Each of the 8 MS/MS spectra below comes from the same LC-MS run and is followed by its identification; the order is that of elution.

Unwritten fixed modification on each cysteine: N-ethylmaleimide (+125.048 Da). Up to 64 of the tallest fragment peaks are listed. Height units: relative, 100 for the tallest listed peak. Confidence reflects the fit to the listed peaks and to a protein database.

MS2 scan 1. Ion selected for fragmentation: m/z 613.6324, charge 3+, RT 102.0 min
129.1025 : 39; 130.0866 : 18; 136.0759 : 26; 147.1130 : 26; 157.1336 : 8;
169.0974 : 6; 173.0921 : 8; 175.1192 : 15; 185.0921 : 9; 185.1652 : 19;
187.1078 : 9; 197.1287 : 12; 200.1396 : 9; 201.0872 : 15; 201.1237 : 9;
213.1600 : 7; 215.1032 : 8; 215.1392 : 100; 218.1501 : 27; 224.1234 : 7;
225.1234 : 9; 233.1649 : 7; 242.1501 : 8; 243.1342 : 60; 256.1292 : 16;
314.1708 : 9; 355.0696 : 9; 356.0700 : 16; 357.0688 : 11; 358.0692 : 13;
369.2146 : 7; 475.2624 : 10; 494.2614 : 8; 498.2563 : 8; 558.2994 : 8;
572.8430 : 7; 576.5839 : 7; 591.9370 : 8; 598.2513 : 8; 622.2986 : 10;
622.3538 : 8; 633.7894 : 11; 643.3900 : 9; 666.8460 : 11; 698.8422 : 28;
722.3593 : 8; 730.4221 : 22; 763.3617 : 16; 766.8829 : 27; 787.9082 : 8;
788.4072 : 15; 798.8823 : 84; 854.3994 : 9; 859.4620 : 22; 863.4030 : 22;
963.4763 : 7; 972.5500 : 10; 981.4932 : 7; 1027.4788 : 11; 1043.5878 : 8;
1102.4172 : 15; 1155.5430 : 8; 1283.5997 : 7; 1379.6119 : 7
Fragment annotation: 215.1392 [a2]; 798.8823 [y13++]; 243.1342 [b2]; 129.1025 [y1-H2O]; 698.8422 [y11++]; 766.8829 [y13-CH4SO++]; 218.1501 [y2]; 147.1130 [y1]; 863.4030 [y14++]; 130.0866 [y1-NH3]; 763.3617 [y12++]; 201.0872 [EA internal]; 633.7894 [y10-NH3++]; 1027.4788 [y8]; 666.8460 [y11-CH4SO++]; 201.1237 [y2-NH3]; 225.1234 [b2-H2O]; 314.1708 [b3]; 200.1396 [y2-H2O]; 854.3994 [y14-H2O++]; 242.1501 [LQ internal]; 1155.5430 [y9]; 173.0921 [EA-CO internal]; 622.3538 [y5]; 494.2614 [y4]; 963.4763 [y8-CH4SO]; 1283.5997 [y10]
Interpretation: LEAELQQM(+15.99)EEKFEAK [near certain, 99%]
Matched intensity: 60%; Bond coverage: 11 of 14; Order taken from the database: M8-E10, F12-E13

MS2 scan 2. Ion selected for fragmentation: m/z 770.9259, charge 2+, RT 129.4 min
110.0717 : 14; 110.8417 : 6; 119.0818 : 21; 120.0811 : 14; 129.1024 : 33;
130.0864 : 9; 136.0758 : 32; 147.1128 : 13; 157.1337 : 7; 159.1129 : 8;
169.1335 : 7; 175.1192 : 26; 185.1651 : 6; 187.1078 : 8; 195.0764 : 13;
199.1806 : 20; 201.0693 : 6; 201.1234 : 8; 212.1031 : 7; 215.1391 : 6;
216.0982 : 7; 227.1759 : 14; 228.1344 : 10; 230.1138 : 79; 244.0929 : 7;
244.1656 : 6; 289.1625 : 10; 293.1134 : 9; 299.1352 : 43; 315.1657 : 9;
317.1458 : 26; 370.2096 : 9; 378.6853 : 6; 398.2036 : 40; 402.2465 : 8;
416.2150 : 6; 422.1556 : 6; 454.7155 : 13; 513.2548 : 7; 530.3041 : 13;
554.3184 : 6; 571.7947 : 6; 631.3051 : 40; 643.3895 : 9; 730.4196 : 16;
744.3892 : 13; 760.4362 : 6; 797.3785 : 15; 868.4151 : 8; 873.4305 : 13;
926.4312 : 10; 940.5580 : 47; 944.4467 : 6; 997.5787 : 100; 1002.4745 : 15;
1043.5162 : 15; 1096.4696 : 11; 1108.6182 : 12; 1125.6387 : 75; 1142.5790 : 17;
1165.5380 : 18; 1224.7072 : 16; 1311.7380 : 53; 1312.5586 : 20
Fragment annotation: 997.5787 [y9]; 230.1138 [b2]; 1125.6387 [y10]; 1311.7380 [y12]; 940.5580 [y8]; 299.1352 [b3-H2O]; 398.2036 [b4-H2O]; 317.1458 [b3]; 175.1192 [y1]; 1224.7072 [y11]; 730.4196 [y6]; 530.3041 [y4]; 1108.6182 [y10-NH3]; 228.1344 [VQ internal]; 289.1625 [y2]; 315.1657 [QSV internal]; 643.3895 [y5]; 201.1234 [LS internal]; 402.2465 [y3]; 159.1129 [SV-CO internal]; 187.1078 [SV internal]; 216.0982 [QS internal]; 212.1031 [b2-H2O]; 554.3184 [y10-H2O++]; 416.2150 [b4]
Interpretation: TQSVQGPLSLQLNR [near certain, 99%]
Matched intensity: 56%; Bond coverage: 11 of 13; Order taken from the database: T1-Q2, P7-L8

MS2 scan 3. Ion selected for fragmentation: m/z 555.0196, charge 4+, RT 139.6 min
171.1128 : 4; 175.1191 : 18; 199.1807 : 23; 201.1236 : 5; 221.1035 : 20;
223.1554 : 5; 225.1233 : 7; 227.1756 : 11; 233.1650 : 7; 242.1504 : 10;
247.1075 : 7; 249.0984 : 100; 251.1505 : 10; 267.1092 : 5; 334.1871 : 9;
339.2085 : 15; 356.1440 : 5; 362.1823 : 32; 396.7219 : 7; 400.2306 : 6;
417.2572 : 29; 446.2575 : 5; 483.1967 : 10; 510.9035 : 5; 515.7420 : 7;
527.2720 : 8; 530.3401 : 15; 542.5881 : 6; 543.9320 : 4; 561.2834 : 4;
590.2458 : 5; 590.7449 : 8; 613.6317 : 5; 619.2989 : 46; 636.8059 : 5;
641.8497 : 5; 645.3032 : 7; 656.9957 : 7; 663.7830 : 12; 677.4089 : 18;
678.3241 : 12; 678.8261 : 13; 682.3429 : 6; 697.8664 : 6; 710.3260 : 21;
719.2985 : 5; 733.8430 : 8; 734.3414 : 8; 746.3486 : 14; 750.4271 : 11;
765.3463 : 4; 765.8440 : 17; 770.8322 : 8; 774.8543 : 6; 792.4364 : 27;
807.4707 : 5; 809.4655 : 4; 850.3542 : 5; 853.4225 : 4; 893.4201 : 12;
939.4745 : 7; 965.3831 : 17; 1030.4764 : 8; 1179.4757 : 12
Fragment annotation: 249.0984 [b2]; 619.2989 [y15+++]; 362.1823 [b3]; 417.2572 [y3]; 792.4364 [y6]; 221.1035 [a2]; 175.1191 [y1]; 677.4089 [y5]; 530.3401 [y4]; 339.2085 [y5++]; 663.7830 [b11++]; 251.1505 [HI internal]; 334.1871 [a3]; 770.8322 [b13++]; 656.9957 [y16+++]; 396.7219 [y6++]; 682.3429 [y11++]; 400.2306 [y3-NH3]; 446.2575 [y7++]; 223.1554 [HI-CO internal]; 356.1440 [PEE internal]; 267.1092 [EH internal]; 543.9320 [y13+++]; 561.2834 [y9++]
Interpretation: (-17.03)-QHIPEEHELDDVDFINKR [near certain, 99%]
Matched intensity: 54%; Bond coverage: 11 of 17; Order taken from the database: Q1-H2, P4-E5, E6-H7, E8-L9, N16-K17

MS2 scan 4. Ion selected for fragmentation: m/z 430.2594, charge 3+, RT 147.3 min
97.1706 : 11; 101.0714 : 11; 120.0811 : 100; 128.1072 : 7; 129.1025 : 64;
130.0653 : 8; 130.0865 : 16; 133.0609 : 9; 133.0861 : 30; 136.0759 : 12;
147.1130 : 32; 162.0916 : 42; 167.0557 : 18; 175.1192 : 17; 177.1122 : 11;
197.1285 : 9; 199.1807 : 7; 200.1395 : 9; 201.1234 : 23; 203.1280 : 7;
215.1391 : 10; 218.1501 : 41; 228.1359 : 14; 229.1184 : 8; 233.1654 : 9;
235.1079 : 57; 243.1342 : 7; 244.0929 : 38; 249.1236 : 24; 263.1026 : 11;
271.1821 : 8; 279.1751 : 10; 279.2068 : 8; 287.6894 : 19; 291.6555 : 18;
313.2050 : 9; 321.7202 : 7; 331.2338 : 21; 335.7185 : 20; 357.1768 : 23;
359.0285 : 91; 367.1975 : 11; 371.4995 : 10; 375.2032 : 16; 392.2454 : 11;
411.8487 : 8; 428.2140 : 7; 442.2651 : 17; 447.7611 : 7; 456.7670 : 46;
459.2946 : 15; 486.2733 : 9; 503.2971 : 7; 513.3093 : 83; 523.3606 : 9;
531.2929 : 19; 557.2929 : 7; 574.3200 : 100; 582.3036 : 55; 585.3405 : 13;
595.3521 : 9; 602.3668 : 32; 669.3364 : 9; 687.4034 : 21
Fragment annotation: 120.0811 [immonium F]; 574.3200 [y5]; 129.1025 [y1-H2O]; 218.1501 [y2]; 602.3668 [b5]; 147.1130 [y1]; 357.1768 [LDQ internal]; 201.1234 [y2-NH3]; 687.4034 [y6]; 331.2338 [y3]; 442.2651 [y4-NH3]; 375.2032 [LNF internal]; 130.0865 [y1-NH3]; 459.2946 [y4]; 585.3405 [b5-NH3]; 101.0714 [immonium Q]; 595.3521 [y10++]; 200.1395 [y2-H2O]; 557.2929 [y5-NH3]; 428.2140 [DQIA internal]; 503.2971 [KLNF internal]
Interpretation: VKLNFLDQIAK [near certain, 99%]
Matched intensity: 41%; Bond coverage: 7 of 10; Order taken from the database: K2-F5

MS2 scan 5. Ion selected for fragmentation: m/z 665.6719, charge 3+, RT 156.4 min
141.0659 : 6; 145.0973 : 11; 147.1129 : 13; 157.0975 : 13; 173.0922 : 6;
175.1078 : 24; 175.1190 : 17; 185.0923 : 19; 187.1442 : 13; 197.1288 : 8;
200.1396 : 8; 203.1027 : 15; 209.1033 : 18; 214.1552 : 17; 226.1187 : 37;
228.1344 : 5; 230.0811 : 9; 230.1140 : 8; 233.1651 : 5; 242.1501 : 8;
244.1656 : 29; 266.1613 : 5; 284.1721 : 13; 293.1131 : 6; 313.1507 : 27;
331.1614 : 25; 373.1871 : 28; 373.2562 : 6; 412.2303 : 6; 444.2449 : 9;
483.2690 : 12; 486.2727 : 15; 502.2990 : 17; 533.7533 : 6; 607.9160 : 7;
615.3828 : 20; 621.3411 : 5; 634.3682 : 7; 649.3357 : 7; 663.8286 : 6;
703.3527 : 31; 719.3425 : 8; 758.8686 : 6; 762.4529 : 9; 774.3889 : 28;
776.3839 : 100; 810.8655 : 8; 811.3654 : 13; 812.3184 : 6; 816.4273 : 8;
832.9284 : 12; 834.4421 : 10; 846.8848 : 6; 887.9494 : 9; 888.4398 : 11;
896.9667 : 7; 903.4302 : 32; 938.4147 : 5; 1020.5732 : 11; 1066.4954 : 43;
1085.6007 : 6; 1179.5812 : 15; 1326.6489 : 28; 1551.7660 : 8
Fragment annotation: 776.3839 [y13++]; 1066.4954 [y9]; 226.1187 [PQ internal]; 903.4302 [y8]; 703.3527 [y6]; 774.3889 [y7]; 373.1871 [PQF internal]; 1326.6489 [y11]; 313.1507 [b3-H2O]; 331.1614 [b3]; 175.1078 [a2]; 185.0923 [b2-H2O]; 214.1552 [QL-CO internal]; 1179.5812 [y10]; 486.2727 [LPQF internal]; 203.1027 [b2]; 147.1129 [y1]; 284.1721 [y2]; 483.2690 [y4]; 832.9284 [y14++]; 888.4398 [y15-NH3++]; 887.9494 [y15-H2O++]; 444.2449 [b4]; 230.1140 [TQ internal]; 242.1501 [QL internal]; 816.4273 [b7]; 719.3425 [y12-NH3++]; 1551.7660 [y13]; 649.3357 [PQFLY internal]; 533.7533 [y9++]; 293.1131 [YE internal]; 412.2303 [y3]; 663.8286 [y11++]; 266.1613 [y2-H2O]
Interpretation: TTQLPQFLYEAGYAQHK [near certain, 99%]
Matched intensity: 68%; Bond coverage: 13 of 16; Order taken from the database: P5-Q6, G12-Y13

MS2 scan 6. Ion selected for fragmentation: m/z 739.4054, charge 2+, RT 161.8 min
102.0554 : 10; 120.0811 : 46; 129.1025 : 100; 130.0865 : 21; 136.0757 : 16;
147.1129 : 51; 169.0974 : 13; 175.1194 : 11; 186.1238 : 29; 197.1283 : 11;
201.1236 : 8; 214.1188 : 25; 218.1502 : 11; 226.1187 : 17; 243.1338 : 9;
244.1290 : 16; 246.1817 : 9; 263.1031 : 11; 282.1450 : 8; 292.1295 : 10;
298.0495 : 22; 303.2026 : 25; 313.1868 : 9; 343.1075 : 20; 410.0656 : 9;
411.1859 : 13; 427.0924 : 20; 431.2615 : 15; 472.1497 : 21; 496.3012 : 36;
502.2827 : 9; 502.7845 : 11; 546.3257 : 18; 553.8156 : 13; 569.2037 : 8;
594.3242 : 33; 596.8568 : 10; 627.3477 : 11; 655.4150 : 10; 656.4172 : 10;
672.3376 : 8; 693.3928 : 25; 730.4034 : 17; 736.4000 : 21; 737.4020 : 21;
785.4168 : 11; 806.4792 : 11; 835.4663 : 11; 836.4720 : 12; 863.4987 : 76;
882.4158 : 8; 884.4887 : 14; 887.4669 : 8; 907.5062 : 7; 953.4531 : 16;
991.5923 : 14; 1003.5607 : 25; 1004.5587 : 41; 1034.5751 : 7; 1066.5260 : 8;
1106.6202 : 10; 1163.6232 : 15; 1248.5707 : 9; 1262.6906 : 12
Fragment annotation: 129.1025 [y1-H2O]; 863.4987 [y8]; 147.1129 [y1]; 120.0811 [immonium F]; 496.3012 [y9++]; 594.3242 [y5]; 186.1238 [KG internal]; 303.2026 [y3]; 693.3928 [y6]; 130.0865 [y1-NH3]; 730.4034 [precursor-H2O++]; 136.0757 [immonium Y]; 244.1290 [DK internal]; 431.2615 [y4]; 884.4887 [b8]; 991.5923 [y9]; 553.8156 [y10++]; 627.3477 [y11++]; 806.4792 [y7]; 263.1031 [FD internal]; 785.4168 [b7]; 197.1283 [a2]; 1106.6202 [y10]; 292.1295 [YQ internal]; 246.1817 [y2]; 672.3376 [b6]
Interpretation: (-17.03)-QLFDKGLVYQGVK [near certain, 99%]
Matched intensity: 55%; Bond coverage: 11 of 12; Order taken from the database: Q1-L2

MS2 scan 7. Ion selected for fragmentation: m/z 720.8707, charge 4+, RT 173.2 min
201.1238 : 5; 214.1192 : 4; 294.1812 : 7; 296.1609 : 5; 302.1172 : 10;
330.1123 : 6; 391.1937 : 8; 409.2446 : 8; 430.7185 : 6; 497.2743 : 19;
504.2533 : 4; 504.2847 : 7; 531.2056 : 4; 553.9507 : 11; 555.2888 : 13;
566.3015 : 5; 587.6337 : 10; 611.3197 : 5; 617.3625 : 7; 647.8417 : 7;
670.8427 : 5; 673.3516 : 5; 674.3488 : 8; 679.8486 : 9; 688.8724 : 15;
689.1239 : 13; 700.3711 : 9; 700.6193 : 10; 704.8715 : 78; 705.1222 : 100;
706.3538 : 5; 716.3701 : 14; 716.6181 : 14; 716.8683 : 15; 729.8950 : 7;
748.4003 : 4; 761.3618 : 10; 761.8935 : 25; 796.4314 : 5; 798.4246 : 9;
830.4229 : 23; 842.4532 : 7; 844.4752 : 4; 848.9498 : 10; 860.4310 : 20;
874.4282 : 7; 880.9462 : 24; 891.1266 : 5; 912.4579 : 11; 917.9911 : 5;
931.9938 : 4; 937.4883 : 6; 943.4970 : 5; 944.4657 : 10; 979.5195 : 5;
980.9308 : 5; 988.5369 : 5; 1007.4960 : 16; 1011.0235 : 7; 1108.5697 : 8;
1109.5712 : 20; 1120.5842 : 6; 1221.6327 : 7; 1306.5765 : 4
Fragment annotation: 705.1222 [precursor-CH4SO++++ isotope]; 704.8715 [precursor-CH4SO++++]; 761.8935 [y13++]; 880.9462 [y15++]; 830.4229 [y14++]; 860.4310 [b7]; 497.2743 [y8++]; 1007.4960 [b8]; 716.8683 [precursor-NH3++++ isotope]; 716.3701 [precursor-H2O++++]; 716.6181 [precursor-NH3++++]; 553.9507 [y14+++]; 944.4657 [b16++]; 761.3618 [b6]; 587.6337 [y15+++]; 848.9498 [y15-CH4SO++]; 798.4246 [y14-CH4SO++]; 679.8486 [b11++]; 674.3488 [y17+++]; 1108.5697 [y9]; 1221.6327 [b10]; 1011.0235 [y17++]; 729.8950 [y13-CH4SO++]; 874.4282 [b22+++]; 647.8417 [y11++]; 430.7185 [b7++]; 1120.5842 [b9]; 937.4883 [y16++]; 670.8427 [b11-H2O++]; 943.4970 [b8-CH4SO]; 796.4314 [b7-CH4SO]; 611.3197 [b10++]; 504.2533 [b8++]
Interpretation: NM(+15.99)RETLVFLTHLDSVDTDRIM(+15.99)TLK [very likely, 90%]
Matched intensity: 69%; Bond coverage: 10 of 23; Order taken from the database: N1-L6, L12-D13, S14-V15, T17-T22, L23-K24

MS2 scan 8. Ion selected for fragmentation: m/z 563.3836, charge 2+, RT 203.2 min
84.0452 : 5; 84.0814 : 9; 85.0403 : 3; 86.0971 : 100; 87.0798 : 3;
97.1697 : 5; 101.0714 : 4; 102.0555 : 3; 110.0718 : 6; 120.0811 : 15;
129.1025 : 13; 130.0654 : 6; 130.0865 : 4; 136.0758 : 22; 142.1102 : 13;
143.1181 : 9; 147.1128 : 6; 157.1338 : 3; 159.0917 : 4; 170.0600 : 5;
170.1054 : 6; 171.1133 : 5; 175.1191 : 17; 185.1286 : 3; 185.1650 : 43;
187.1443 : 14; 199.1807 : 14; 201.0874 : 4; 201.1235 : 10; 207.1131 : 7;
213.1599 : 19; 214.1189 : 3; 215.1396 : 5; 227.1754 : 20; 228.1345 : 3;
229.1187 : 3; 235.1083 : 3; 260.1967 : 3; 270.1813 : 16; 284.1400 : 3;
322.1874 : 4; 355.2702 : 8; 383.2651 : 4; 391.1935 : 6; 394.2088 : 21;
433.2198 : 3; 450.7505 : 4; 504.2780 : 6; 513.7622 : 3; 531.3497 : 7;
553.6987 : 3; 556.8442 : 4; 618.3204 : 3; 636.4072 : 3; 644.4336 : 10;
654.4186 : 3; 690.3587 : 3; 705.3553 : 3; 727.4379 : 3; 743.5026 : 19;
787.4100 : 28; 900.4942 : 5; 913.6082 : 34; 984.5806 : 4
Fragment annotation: 86.0971 [immonium L/I]; 185.1650 [a2]; 913.6082 [y9]; 213.1599 [b2]; 743.5026 [y7]; 270.1813 [b3]; 187.1443 [TL-CO internal]; 129.1025 [y1-H2O]; 644.4336 [y6]; 84.0814 [immonium K-NH3]; 143.1181 [LG-CO internal]; 355.2702 [y3-H2O]; 531.3497 [y5]; 147.1128 [y1]; 215.1396 [TL internal]; 171.1133 [LG internal]; 383.2651 [b4]; 130.0865 [y1-NH3]; 260.1967 [y2]
Interpretation: VLGIVLGTLIK [near certain, 99%]
Matched intensity: 52%; Bond coverage: 7 of 10; Order taken from the database: V1-L2, G7-L9
Further peaks fit a co-eluting peptide: LLLPWLESR (2+), giving 175.1191 [y1]; 227.1754 [b2]; 391.1935 [y3]; 504.2780 [y4]; 690.3587 [y5]; 787.4100 [y6]; 900.4942 [y7]

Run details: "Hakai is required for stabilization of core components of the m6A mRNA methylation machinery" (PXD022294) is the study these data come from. Sample source (organism): Drosophila melanogaster. Sample details: strain: S2R+; material: cells; genotype: control knockdown (lacZ dsRNA). The enzyme used for digestion was trypsin. Which instrument and fragmentation? Q Exactive Plus and HCD.